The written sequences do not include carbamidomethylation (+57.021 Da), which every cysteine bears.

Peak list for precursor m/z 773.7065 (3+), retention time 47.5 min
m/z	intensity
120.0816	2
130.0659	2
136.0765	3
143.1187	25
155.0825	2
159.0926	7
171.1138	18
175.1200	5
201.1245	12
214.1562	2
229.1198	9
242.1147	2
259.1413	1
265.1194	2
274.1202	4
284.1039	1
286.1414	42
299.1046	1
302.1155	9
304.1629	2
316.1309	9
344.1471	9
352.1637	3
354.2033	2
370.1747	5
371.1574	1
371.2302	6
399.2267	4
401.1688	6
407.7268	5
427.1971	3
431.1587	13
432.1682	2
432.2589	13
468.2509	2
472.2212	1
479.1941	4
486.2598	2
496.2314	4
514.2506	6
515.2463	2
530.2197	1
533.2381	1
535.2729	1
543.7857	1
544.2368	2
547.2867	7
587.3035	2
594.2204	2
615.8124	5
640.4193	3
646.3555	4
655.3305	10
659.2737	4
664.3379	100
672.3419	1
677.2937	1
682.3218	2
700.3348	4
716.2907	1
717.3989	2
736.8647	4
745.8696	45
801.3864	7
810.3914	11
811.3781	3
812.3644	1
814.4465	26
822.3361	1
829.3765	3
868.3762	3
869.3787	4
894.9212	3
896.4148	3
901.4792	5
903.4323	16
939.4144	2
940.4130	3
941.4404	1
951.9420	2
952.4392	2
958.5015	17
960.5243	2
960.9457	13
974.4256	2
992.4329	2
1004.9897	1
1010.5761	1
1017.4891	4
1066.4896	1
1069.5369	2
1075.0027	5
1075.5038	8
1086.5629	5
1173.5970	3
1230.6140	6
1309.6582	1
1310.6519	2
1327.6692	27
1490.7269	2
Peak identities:
  175.1200 y1
  304.1629 y2
  432.2589 y3
  547.2867 y4
  646.3555 y5
  717.3989 y6
  814.4465 y7
  407.7268 y7++
  901.4792 y8
  958.5015 y9
  1086.5629 y10
  543.7857 y10++
  1173.5970 y11
  587.3035 y11++
  1230.6140 y12
  615.8124 y12++
  1327.6692 y13
  664.3379 y13++
  1490.7269 y14
  745.8696 y14++
  810.3914 y15++
  903.4323 y16++
  960.9457 y17++
  1017.4891 y18++
  1075.0027 y19++
  171.1138 b2
  286.1414 b3
  399.2267 b4
  514.2506 b5
  700.3348 b6
  829.3765 b7
  992.4329 b8
  1069.5369 y10-NH3
  535.2729 y10-NH3++
  1309.6582 y13-H2O
  1310.6519 y13-NH3
  655.3305 y13-H2O++
  736.8647 y14-H2O++
  801.3864 y15-H2O++
  894.9212 y16-NH3++
  951.9420 y17-H2O++
  952.4392 y17-NH3++
  1066.4896 y19-NH3++
  682.3218 b6-H2O
  974.4256 b8-H2O
  143.1187 a2
  371.2302 a4
  486.2598 a5
  672.3419 a6
  155.0825 internal PG
  201.1245 internal LD-CO
  229.1198 internal LD
  242.1147 internal PGS
  274.1202 internal DW-CO
  302.1155 internal DW
  316.1309 internal WE
  344.1471 internal DLD
  370.1747 internal PGSQ
  427.1971 internal PGSQG
  431.1587 internal DWE
  479.1941 internal WEY
  594.2204 internal DWEY
  136.0765 immonium Y
  159.0926 immonium W
  1075.5038 y19++ isotope
Top candidate: GLDLDWEYPGSQGSPAVDKER, probability 0.99
Mods: none
Precursor mass error: +7.0 ppm
Explained intensity: 89%
Source protein: Chitotriosidase-1 (CHIT1, Q13231)
Location: 134-154
Organism: Homo sapiens
Precursor neutral mass: 2318.098 Da
Residues whose order the peaks leave open: G1-L2

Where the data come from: Origin (species): Homo sapiens. The fragmentation method was HCD.